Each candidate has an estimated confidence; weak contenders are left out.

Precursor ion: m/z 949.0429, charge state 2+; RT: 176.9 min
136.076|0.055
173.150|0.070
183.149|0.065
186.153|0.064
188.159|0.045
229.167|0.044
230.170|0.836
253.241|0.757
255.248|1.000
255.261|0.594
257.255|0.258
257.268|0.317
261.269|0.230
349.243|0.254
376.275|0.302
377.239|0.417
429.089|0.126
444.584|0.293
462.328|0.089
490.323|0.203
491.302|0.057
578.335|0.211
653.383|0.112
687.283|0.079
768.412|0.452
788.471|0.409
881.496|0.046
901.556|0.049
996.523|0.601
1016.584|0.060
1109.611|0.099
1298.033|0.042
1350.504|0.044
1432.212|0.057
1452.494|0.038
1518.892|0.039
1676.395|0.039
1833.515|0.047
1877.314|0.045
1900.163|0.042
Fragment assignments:
| m/z | ion |
|---|---|
| 136.076 | Y immonium |
| 230.170 | tag ion |
| 349.243 | a1 |
| 376.275 | y1 |
| 377.239 | b1 |
| 462.328 | a2 |
| 490.323 | b2 |
| 491.302 | y2 |
| 578.335 | y3 |
| 653.383 | b3 |
| 768.412 | b4 |
| 788.471 | y5 |
| 881.496 | b5 |
| 901.556 | y6 |
| 996.523 | b6 |
| 1016.584 | y7 |
| 1109.611 | b7 |
What it could be:
  (+229.16)-FLYDLDLPISDK(+229.16) (near certain)
Calculated monoisotopic mass: 1896.0650 Da; Bonds covered: 10 of 11; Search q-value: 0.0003; Order taken from the database: P8-I9

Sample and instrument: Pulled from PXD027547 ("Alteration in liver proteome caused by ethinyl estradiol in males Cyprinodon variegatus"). Derived from Cyprinodon variegatus. Recorded for this sample: run type: fraction series; material: liver; sex: male; TMT mix: 5 ethinyl estradiol 100 ng/L pools and 5 solvent control (DMSO) pools; time: 7 days exposure. Proteins were subjected to digestion with trypsin. For these measurements the instrument was LTQ Orbitrap Elite.